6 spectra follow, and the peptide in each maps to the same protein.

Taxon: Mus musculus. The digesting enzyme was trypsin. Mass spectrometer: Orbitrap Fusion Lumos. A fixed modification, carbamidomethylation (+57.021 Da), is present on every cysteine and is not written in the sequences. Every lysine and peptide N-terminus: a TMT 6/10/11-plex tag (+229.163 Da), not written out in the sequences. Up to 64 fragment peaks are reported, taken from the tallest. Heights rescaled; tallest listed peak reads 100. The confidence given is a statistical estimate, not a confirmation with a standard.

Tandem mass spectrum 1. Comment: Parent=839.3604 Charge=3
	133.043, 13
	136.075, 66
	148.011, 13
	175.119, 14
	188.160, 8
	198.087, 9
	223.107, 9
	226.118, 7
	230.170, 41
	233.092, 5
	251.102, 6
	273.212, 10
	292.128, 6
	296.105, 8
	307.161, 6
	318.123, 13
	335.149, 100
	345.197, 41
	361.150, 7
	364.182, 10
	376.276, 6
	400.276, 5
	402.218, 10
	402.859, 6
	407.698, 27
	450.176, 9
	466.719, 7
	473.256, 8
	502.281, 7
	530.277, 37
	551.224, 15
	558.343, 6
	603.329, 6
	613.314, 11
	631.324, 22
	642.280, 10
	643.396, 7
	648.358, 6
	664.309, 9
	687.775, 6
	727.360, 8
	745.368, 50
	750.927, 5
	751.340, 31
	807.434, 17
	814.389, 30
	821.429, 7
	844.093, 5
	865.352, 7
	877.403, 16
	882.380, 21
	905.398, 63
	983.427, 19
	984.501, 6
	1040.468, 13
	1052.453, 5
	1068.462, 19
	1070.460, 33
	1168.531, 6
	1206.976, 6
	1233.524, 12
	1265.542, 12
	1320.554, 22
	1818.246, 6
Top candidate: N(deam)GQTNCYQSYSTMSITDCR
Estimated confidence: confident
Fragment assignments: 133.043 = immonium C(cam); 136.075 = immonium Y; 175.119 = y1; 223.107 = internal SY-CO; 230.170 = tag ion; 233.092 = internal SY-H2O; 251.102 = internal SY; 292.128 = internal YQ; 318.123 = y2-NH3; 335.149 = y2; 345.197 = b1; 402.218 = b2; 450.176 = y3; 502.281 = a3; 530.277 = b3; 551.224 = y4; 603.329 = a4; 613.314 = b4-H2O; 631.324 = b4; 664.309 = y5; 727.360 = b5-H2O; 745.368 = b5; 751.340 = y6; 865.352 = y7-NH3; 877.403 = a6; 882.380 = y7; 905.398 = b6; 983.427 = y8; 1040.468 = a7; 1052.453 = y9-H2O; 1068.462 = b7; 1070.460 = y9; 1233.524 = y10; 1265.542 = b9-H2O; 1320.554 = y11

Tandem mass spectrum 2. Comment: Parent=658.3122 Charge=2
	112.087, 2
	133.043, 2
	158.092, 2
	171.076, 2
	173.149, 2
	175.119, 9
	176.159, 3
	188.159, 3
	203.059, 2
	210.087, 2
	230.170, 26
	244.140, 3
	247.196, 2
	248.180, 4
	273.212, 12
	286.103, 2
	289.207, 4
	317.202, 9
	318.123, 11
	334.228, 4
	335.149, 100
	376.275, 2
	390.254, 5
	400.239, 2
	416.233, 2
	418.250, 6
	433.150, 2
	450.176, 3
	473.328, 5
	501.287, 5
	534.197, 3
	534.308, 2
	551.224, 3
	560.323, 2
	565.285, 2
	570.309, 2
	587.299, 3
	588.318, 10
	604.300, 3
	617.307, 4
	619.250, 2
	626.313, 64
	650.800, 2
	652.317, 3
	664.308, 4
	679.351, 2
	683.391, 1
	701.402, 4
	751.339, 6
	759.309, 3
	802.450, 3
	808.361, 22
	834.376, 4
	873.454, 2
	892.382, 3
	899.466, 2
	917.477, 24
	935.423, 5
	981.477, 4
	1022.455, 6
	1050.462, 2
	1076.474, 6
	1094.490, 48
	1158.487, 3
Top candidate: STM(ox)SITDCR
Estimated confidence: confident
Fragment assignments: 112.087 = immonium R-NH3; 133.043 = immonium C(cam); 158.092 = y1-NH3; 175.119 = y1; 230.170 = tag ion; 289.207 = a1; 317.202 = b1; 318.123 = y2-NH3; 335.149 = y2; 390.254 = a2; 400.239 = b2-H2O; 418.250 = b2; 433.150 = y3-NH3; 450.176 = y3; 501.287 = b3-CH4SO; 534.197 = y4-NH3; 551.224 = y4; 565.285 = b3; 588.318 = b4-CH4SO; 626.313 = precursor-CH4SO++; 652.317 = b4; 664.308 = y5; 701.402 = b5-CH4SO; 751.339 = y6; 802.450 = b6-CH4SO; 834.376 = y7-CH4SO; 917.477 = b7-CH4SO; 935.423 = y8-CH4SO; 981.477 = b7

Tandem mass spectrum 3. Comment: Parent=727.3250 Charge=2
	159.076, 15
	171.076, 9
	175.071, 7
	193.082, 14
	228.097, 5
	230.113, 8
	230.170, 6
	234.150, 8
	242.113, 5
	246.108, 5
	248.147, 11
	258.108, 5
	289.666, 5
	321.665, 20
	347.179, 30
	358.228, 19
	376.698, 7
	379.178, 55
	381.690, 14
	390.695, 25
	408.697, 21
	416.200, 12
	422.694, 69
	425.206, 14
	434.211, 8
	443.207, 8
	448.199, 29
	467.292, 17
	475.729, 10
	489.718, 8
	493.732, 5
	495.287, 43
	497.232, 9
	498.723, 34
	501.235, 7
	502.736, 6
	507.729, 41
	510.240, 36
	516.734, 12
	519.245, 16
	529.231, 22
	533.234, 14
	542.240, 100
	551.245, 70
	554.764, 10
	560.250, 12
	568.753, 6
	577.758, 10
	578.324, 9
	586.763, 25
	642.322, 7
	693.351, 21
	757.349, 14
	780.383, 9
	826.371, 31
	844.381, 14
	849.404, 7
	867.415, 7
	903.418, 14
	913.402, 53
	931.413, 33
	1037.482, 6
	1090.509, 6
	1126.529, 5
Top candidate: QHM(ox)DSSTSAASS
Estimated confidence: confident
Fragment assignments: 175.071 = y2-H2O; 193.082 = y2; 230.113 = internal SAA; 230.170 = tag ion; 246.108 = y3-H2O; 358.228 = b1; 467.292 = a2; 495.287 = b2; 507.729 = b7-H2O++; 516.734 = b7++; 551.245 = b8-H2O++; 560.250 = b8++; 578.324 = b3-CH4SO; 586.763 = b9-H2O++; 642.322 = b3; 693.351 = b4-CH4SO; 757.349 = b4; 780.383 = b5-CH4SO; 826.371 = b5-H2O; 844.381 = b5; 867.415 = b6-CH4SO; 903.418 = a6; 913.402 = b6-H2O; 931.413 = b6; 1126.529 = b9-CH4SO

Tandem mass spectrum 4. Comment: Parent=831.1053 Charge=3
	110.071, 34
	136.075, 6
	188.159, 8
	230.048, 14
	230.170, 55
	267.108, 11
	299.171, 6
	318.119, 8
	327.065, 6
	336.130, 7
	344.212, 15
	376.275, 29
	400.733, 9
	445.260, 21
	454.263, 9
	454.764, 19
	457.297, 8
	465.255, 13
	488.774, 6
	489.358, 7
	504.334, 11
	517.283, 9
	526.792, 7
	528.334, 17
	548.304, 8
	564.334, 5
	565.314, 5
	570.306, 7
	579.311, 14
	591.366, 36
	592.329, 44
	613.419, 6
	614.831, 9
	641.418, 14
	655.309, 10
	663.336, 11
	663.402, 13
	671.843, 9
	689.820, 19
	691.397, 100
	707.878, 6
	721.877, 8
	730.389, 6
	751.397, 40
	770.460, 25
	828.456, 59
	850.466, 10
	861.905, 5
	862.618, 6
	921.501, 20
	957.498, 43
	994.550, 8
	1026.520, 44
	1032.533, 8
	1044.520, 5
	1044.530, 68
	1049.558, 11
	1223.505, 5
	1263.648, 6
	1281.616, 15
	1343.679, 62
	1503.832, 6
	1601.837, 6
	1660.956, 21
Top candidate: NTFVHESLADVQAVCSQK
Estimated confidence: confident
Fragment assignments: 110.071 = immonium H; 230.170 = tag ion; 267.108 = internal HE; 299.171 = internal VQA; 344.212 = b1; 376.275 = y1; 445.260 = b2; 504.334 = y2; 564.334 = a3; 570.306 = b8-H2O++; 579.311 = b8++; 591.366 = y3; 592.329 = b3; 614.831 = b9++; 663.336 = b10-H2O++; 663.402 = a4; 691.397 = b4; 721.877 = b11++; 751.397 = y4; 828.456 = b5; 850.466 = y5; 921.501 = y6; 957.498 = b6; 1026.520 = b7-H2O; 1032.533 = y7-NH3; 1044.530 = b7; 1049.558 = y7; 1263.648 = y9; 1343.679 = b10

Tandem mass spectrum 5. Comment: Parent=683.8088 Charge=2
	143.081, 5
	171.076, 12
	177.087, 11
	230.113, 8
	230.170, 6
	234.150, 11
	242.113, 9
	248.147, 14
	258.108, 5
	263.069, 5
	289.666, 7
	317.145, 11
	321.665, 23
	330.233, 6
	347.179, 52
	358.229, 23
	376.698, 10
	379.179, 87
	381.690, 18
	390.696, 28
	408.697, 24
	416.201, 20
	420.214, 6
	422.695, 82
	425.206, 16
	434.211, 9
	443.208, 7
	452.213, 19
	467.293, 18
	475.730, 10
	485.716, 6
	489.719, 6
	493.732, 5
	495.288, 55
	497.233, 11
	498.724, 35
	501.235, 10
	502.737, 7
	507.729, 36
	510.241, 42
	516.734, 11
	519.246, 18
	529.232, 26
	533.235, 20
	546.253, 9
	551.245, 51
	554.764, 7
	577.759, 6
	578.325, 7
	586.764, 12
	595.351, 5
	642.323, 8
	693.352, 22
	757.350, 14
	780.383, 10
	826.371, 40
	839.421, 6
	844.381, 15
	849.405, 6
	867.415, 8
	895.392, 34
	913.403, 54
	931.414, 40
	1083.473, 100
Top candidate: QHM(ox)DSSTSAAS
Estimated confidence: confident
Fragment assignments: 177.087 = y2; 230.113 = y3-H2O; 230.170 = tag ion; 317.145 = y4-H2O; 330.233 = a1; 358.229 = b1; 422.695 = b5++; 467.293 = a2; 495.288 = b2; 507.729 = b7-H2O++; 516.734 = b7++; 551.245 = b8-H2O++; 578.325 = b3-CH4SO; 586.764 = b9-H2O++; 642.323 = b3; 693.352 = b4-CH4SO; 757.350 = b4; 780.383 = b5-CH4SO; 826.371 = b5-H2O; 844.381 = b5; 867.415 = b6-CH4SO; 913.403 = b6-H2O; 931.414 = b6

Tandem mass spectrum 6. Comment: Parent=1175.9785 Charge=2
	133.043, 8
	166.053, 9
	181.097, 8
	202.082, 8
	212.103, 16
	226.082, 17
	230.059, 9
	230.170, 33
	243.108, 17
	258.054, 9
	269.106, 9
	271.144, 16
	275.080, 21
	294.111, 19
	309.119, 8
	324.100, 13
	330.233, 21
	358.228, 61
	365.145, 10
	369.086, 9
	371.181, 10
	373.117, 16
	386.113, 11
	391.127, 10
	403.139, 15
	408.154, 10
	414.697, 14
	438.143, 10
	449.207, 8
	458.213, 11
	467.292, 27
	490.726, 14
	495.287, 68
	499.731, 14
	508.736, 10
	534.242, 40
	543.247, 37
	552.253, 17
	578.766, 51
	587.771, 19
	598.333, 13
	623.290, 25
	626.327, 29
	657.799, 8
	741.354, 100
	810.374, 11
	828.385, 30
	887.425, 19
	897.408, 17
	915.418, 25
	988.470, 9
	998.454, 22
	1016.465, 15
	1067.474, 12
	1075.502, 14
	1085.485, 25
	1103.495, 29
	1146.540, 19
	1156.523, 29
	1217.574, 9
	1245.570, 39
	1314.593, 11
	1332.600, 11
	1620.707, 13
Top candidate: QHMDSSTSAASSSNYCNQM(ox)
Estimated confidence: confident
Fragment assignments: 133.043 = immonium C(cam); 166.053 = y1; 202.082 = internal SN; 230.170 = tag ion; 243.108 = internal NQ; 269.106 = internal HM; 275.080 = internal CN; 294.111 = y2; 324.100 = internal YC; 330.233 = a1; 358.228 = b1; 365.145 = internal SNY; 391.127 = y3-NH3; 403.139 = internal CNQ; 408.154 = y3; 438.143 = internal NYC; 467.292 = a2; 495.287 = b2; 578.766 = b9-H2O++; 587.771 = b9++; 598.333 = a3; 623.290 = b10++; 626.327 = b3; 657.799 = b11-H2O++; 741.354 = b4; 810.374 = b5-H2O; 828.385 = b5; 887.425 = a6; 897.408 = b6-H2O; 915.418 = b6; 988.470 = a7; 998.454 = b7-H2O; 1016.465 = b7; 1075.502 = a8; 1085.485 = b8-H2O; 1103.495 = b8; 1156.523 = b9-H2O; 1217.574 = a10; 1245.570 = b10; 1314.593 = b11-H2O; 1332.600 = b11; 1620.707 = b14

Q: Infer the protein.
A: Ribonuclease pancreatic (RNASE1, P61823, Bos taurus).

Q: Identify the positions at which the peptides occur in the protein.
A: QHMDSSTSAAS (37-47), QHMDSSTSAASS (37-48), QHMDSSTSAASSSNYCNQM (37-55), NTFVHESLADVQAVCSQK (70-87), NGQTNCYQSYSTMSITDCR (93-111), STMSITDCR (103-111).

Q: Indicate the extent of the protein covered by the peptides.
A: Residues covered: 56; residues in the protein: 150; coverage: 37%.